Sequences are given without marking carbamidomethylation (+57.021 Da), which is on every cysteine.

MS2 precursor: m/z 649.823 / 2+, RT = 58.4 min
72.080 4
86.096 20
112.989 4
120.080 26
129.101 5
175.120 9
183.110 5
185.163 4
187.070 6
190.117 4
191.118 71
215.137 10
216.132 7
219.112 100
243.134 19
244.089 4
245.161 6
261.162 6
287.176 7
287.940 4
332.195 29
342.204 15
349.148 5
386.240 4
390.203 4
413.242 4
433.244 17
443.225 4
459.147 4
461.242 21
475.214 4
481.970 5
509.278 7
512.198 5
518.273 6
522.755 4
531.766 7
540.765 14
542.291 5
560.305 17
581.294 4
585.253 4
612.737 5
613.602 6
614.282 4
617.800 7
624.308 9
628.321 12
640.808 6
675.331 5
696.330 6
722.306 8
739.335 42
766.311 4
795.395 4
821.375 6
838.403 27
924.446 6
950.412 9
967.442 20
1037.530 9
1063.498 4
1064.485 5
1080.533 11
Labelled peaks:
ion	m/z
imm V	72.080
imm L/I	86.096
imm F	120.080
y1	175.120
a2	191.118
int(LE-28)	215.137
b2	219.112
int(LE)	243.134
b3	332.195
int(FLE)	390.203
a4	433.244
b4-18	443.225
b4	461.242
y7-18^2+	475.214
y3	509.278
y8-18^2+	531.766
y8^2+	540.765
b5-18	542.291
b5	560.305
y4	624.308
parent-18^2+	640.808
b6	675.331
y5-17	722.306
y5	739.335
y6-17	821.375
y6	838.403
y7-17	950.412
y7	967.442
y8-17	1063.498
y8	1080.533
Peptide call: AFLEVDDYK(carb)R 85%; or something else 15%
Modified residues: carbamylation on K9
Elemental formula: C58H87N15O19
Explained intensity: 74%
Bonds covered: 7 of 9
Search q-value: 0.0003
Source protein: Phosphoesterase (hflC, I3R2N0)
Observed mass: 1297.631 Da

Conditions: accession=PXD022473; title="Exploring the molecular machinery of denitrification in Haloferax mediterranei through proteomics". The sample analysed here came from Haloferax mediterranei ATCC 33500. Conditions of this sample: strain: R-4 (ATCC 33500); material: membrane fraction (detergent micelles); genotype: wild type; treatment: anaerobic with 50 mM nitrate (denitrifying); time: 6 days anaerobic incubation; medium: 20% salt water with 0.5% yeast extract; extract: Triton X-100 solubilised membrane proteins; method: reversed-phase peptide LC, positive ESI QTOF, Auto MS/MS. Protease: trypsin. Fragmented using CID.